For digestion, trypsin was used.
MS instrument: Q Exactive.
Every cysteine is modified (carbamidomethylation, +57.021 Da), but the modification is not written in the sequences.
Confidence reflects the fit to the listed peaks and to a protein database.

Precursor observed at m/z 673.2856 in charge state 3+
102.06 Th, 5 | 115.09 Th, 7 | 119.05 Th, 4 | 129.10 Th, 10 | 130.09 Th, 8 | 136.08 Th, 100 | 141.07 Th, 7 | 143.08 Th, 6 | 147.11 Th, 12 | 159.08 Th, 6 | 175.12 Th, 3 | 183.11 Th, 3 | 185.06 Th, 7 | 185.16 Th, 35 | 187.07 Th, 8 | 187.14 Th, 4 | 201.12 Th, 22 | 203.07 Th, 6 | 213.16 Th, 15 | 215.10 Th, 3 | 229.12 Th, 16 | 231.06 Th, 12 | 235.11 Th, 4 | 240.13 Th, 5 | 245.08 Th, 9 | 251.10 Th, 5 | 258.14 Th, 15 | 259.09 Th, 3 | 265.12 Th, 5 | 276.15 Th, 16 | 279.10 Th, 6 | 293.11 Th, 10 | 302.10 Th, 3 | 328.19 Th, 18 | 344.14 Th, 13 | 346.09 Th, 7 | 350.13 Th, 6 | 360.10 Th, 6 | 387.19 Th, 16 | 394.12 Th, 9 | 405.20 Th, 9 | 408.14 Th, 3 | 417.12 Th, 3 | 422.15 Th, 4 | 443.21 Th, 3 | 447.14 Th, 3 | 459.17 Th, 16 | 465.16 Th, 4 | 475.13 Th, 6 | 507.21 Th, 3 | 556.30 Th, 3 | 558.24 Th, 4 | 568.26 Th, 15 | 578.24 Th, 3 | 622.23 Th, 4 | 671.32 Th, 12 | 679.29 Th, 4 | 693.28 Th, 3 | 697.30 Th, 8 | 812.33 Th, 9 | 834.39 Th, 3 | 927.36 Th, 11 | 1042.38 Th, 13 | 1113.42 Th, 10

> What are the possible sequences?
IVDLDDYAADDDEYEEK [very high]

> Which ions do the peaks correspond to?
m/z 102.06: immonium E
m/z 115.09: int. AA-CO
m/z 129.10: y1-H2O
m/z 130.09: y1-NH3
m/z 136.08: immonium Y
m/z 143.08: int. AA
m/z 147.11: y1
m/z 159.08: int. AD-CO
m/z 185.16: a2
m/z 187.07: int. AD
m/z 201.12: int. DL-CO
m/z 203.07: int. DD-CO
m/z 213.16: b2
m/z 215.10: int. VD
m/z 229.12: int. DL
m/z 231.06: int. DD
m/z 235.11: int. YA
m/z 245.08: int. DE
m/z 251.10: int. DY-CO
m/z 258.14: y2-H2O
m/z 259.09: int. EE
m/z 265.12: int. EY-CO
m/z 276.15: y2
m/z 279.10: int. DY
m/z 293.11: int. EY
m/z 302.10: int. ADD
m/z 328.19: b3
m/z 344.14: int. DLD
m/z 346.09: int. DDD
m/z 350.13: int. DYA
m/z 360.10: int. DDE
m/z 387.19: y3-H2O
m/z 394.12: int. DDY
m/z 405.20: y3
m/z 408.14: int. DEY
m/z 417.12: int. ADDD
m/z 422.15: int. EYE
m/z 443.21: int. VDLD
m/z 459.17: int. DLDD
m/z 465.16: int. DDYA
m/z 475.13: int. DDDE
m/z 507.21: int. LDDY
m/z 556.30: b5
m/z 568.26: y4
m/z 671.32: b6
m/z 679.29: y5-H2O
m/z 697.30: y5
m/z 812.33: y6
m/z 834.39: b7
m/z 927.36: y7
m/z 1042.38: y8
m/z 1113.42: y9

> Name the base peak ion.
m/z 136.08 is assigned as immonium Y, that is, the immonium ion of tyrosine.

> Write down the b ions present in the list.
b2, b3, b5, b6 and b7.